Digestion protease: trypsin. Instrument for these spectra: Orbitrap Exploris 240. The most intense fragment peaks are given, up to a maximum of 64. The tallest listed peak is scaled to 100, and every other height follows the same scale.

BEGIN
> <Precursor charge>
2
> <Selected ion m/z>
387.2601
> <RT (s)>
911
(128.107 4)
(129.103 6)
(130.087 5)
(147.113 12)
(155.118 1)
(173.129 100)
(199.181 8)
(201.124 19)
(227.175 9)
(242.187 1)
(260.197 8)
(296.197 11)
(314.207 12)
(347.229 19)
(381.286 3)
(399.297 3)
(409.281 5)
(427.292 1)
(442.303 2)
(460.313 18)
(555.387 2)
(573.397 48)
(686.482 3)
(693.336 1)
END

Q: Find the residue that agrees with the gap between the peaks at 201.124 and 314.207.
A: The residue matching the gap of 113.083 is leucine or isoleucine (L/I), residue mass 113.084.

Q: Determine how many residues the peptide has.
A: Residue count: 7.

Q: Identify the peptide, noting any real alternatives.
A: {"SLLLSIK": "almost certain, 99%"}

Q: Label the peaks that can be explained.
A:
ion	m/z
y1-H2O+	129.103
y1-NH3+	130.087
y1+	147.113
a2+	173.129
int LL-CO	199.181
b2+	201.124
int LL	227.175
y2-H2O+	242.187
y2+	260.197
b3-H2O+	296.197
b3+	314.207
y3+	347.229
a4+	399.297
b4-H2O+	409.281
b4+	427.292
y4-H2O+	442.303
y4+	460.313
y5-H2O+	555.387
y5+	573.397
y6+	686.482

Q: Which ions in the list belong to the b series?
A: b2, b3 and b4.